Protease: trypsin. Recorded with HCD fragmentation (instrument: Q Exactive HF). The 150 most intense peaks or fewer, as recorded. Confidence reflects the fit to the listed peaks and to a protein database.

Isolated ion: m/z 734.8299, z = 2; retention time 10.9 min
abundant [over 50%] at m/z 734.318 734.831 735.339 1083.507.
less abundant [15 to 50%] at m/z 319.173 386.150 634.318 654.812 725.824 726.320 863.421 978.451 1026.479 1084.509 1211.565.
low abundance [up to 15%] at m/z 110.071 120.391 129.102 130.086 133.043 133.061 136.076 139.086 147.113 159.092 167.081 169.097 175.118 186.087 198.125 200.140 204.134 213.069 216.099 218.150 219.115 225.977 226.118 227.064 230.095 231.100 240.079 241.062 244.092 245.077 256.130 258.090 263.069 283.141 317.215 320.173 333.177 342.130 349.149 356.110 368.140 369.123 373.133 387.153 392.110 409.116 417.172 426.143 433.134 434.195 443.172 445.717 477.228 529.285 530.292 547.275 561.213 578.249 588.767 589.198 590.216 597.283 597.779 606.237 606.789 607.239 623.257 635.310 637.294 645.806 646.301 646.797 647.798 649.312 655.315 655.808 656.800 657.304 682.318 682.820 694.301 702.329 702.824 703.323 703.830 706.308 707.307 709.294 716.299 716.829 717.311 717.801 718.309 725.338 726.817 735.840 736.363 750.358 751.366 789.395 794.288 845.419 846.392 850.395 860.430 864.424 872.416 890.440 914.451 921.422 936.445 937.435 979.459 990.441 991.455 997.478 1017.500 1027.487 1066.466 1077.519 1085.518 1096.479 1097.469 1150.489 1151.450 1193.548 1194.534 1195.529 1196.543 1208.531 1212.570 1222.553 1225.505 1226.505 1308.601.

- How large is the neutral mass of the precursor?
  Result 1467.645 Da; calc: (m/z − 1.00728) × 2.

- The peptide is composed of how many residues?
  Number of residues: 13.

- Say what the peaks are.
  y1 +R = 175.118, y3 +GS = 319.173, y4 +D = 434.195, y5 +L = 547.275, y6 +S = 634.318, y8 +QT = 863.421, y9 +Y = 1026.479, y10 +G = 1083.507, y11 +Q = 1211.565, y12 +P = 1308.601, y12++ = 654.812, b2 +C[Carbamidomethyl]P = 258.090, b3 +Q = 386.150, b4 +G = 443.172, b5 +Y = 606.237, b10 = 1150.489, y4-NH3 = 417.172, y8-H2O = 845.419, y8-NH3 = 846.392, y10-NH3 = 1066.466, y11-H2O = 1193.548, y11-NH3 = 1194.534, y11-H2O++ = 597.283, y12-H2O++ = 645.806, y12-NH3++ = 646.301, b2-H2O = 240.079, b3-H2O = 368.140, b3-NH3 = 369.123, b4-NH3 = 426.143, b5-NH3 = 589.198, a1 = 133.043, a2 = 230.095, precursor-H2O++ = 725.824, precursor++ = 734.831, int(QG) = 186.087, int(PQ-CO) = 198.125, int(PQ) = 226.118, int(PQG) = 283.141, int(QGY) = 349.149, imm Y = 136.076, a2 iso1 = 231.100, y3 iso1 = 320.173, b3 iso1 = 387.153, b5 iso1 = 607.239, y12-NH3++ iso1 = 646.797, y12++ iso1 = 655.315, precursor-H2O++ iso1 = 726.320, precursor-H2O++ iso2 = 726.817, precursor++ iso1 = 735.339, precursor++ iso2 = 735.840, y8 iso1 = 864.424, y9 iso1 = 1027.487, y10 iso1 = 1084.509, y10 iso2 = 1085.518, y11-NH3 iso1 = 1195.529, y11 iso1 = 1212.570

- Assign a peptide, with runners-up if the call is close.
  C[Carbamidomethyl]PQGYQTSLDGSR [secure]

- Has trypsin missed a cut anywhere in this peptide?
  Zero missed sites.

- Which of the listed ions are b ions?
  b2, b3, b4, b5 and b10.

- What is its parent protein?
  Fibrillin-1 (SMAX5B_012734, A0A2U9BBN6), residues 326 to 338; the same sequence is also encoded elsewhere (other genes: 2).

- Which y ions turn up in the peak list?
  y1, y3, y4, y5, y6, y8, y9, y10, y11 and y12.